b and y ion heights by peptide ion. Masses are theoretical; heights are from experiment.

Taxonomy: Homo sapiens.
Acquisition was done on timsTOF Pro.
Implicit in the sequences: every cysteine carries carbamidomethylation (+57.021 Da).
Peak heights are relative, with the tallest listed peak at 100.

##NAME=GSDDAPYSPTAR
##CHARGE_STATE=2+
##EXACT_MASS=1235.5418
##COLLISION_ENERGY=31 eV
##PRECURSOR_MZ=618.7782
peak_mz	rel. int.	Annotation
791.405	100.0	y7
531.289	32.4	y5
444.257	28.1	y4
446.152	19.8	b5
694.352	14.7	y6
375.115	13.8	b4
977.469	12.9	y9
862.442	12.4	y8
793.300	11.4	b8
347.204	10.3	y3
260.088	9.4	b3
1092.496	6.9	y10
706.268	3.9	b7

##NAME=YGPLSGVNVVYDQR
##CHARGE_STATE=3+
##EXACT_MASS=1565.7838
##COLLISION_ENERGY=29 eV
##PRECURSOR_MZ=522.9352
peak_mz	rel. int.	Annotation
581.268	100.0	y4
575.282	43.0	b6
680.336	31.8	y5
779.405	30.8	y6
303.178	25.0	y2
674.351	21.0	b7
788.394	20.6	b8
418.204	14.0	y3
1049.537	11.7	y9
887.462	11.5	b9
431.229	10.0	b4
893.448	4.7	y7

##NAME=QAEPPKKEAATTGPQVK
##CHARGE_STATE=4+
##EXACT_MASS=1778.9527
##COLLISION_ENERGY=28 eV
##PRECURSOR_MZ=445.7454
peak_mz	rel. int.	Annotation
365.708	100.0	y7(2+)
677.888	83.2	y13(2+)
528.314	75.6	y5
779.441	57.3	b7
246.181	56.5	y2
471.293	52.7	y4
629.362	51.1	y6
726.414	43.5	y14(2+)
730.409	35.1	y7

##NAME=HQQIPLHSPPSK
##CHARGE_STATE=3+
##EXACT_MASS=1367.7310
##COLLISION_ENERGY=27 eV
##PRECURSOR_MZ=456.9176
peak_mz	rel. int.	Annotation
507.267	100.0	b4
428.250	72.6	y4
652.341	69.6	y6
394.183	54.1	b3
515.282	41.5	y5
717.404	27.4	b6

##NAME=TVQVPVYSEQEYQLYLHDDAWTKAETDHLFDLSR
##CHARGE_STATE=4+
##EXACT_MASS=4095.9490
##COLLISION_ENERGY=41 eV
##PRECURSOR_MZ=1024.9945
peak_mz	rel. int.	Annotation
329.182	100.0	b3
428.250	60.0	b4
895.447	59.4	y15(2+)
716.365	52.9	y12(2+)
375.235	50.0	y3
859.928	48.2	y14(2+)
637.330	44.1	y5
766.889	42.9	y13(2+)
1010.474	36.5	y17(2+)
787.435	35.9	b7
952.961	33.5	y16(2+)
525.303	31.2	b5
887.473	29.4	y7
1337.648	29.4	y22(2+)
490.262	26.5	y4
1303.628	25.9	y11
874.467	24.7	b8
1079.003	22.4	y18(2+)

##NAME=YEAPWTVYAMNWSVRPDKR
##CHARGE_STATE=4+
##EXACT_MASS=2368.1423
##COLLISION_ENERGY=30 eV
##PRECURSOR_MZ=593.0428
peak_mz	rel. int.	Annotation
761.883	100.0	y12(2+)
644.833	87.2	y10(2+)
303.214	78.9	y2
748.330	68.0	b6
522.291	57.0	y8(2+)
515.294	50.0	y4
811.417	48.1	y13(2+)
954.981	45.5	y15(2+)
364.150	40.4	b3
647.282	38.5	b5
680.351	37.8	y11(2+)
861.941	37.8	y14(2+)
770.463	35.3	y6
461.203	28.2	b4
857.495	23.1	y7
579.312	16.7	y9(2+)
847.398	5.8	b7

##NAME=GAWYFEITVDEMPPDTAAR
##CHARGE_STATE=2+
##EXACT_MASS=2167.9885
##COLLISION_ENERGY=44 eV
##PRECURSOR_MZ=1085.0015
peak_mz	rel. int.	Annotation
246.156	100.0	y2
727.373	97.5	y7
478.208	82.5	b4
968.451	50.8	b8
987.456	50.0	y9
1067.520	50.0	b9
867.404	40.0	b7
1311.589	40.0	b11
630.321	32.5	y6
1102.483	28.3	y10
1302.599	20.0	y12
754.320	9.2	b6